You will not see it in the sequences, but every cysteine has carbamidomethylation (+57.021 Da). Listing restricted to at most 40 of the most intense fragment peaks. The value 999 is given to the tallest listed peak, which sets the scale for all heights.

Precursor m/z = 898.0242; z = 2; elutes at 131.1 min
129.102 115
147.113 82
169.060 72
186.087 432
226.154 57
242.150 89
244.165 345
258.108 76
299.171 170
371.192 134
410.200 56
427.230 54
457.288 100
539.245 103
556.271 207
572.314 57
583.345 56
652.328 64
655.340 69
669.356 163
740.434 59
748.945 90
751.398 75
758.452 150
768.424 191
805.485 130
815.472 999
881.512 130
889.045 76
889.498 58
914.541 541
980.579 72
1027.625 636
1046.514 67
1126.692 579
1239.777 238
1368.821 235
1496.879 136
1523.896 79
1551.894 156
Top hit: GQIQEIVLVGGSTRIPK
Probability correct: 0.99
Modified residues: none; Molecular formula: C79H139N23O24; Calculated monoisotopic mass: 1794.0363 Da; Precursor mass error: -1.4 ppm; Intensity explained: 93%; Bond coverage: 11 of 16; Protein's organism: Homo sapiens; Neutral mass: 1794.034 Da; Residues the ladder does not order: G1-Q2, G11-I15
Matched peaks: {"129.10": "y1-H2O", "147.11": "y1", "169.06": "b2-NH3", "186.09": "b2", "226.15": "y2-H2O", "242.15": "QI internal", "244.17": "y2", "258.11": "QE internal", "299.17": "b3", "371.19": "IQE internal", "410.20": "b4-NH3", "427.23": "b4", "539.25": "b5-NH3", "556.27": "b5", "652.33": "b6-NH3", "669.36": "b6", "740.43": "y7-H2O", "748.95": "y14(2+)", "751.40": "b7-NH3", "758.45": "y7", "768.42": "b7", "805.49": "y15(2+)", "815.47": "y8", "881.51": "b8", "914.54": "y9", "980.58": "b9", "1027.63": "y10", "1126.69": "y11", "1239.78": "y12", "1368.82": "y13", "1496.88": "y14", "1523.90": "a15", "1551.89": "b15"}

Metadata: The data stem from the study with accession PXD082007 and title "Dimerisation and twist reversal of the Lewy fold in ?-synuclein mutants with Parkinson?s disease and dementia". The analysed material came from Homo sapiens. Sample details: material: brain; extract: sarkosyl-insoluble fraction; clinical group: Parkinson's disease; method: label-free LC-MS/MS, Q Exactive Plus. Peptides were produced with trypsin as the protease. Fragment ions were generated by HCD.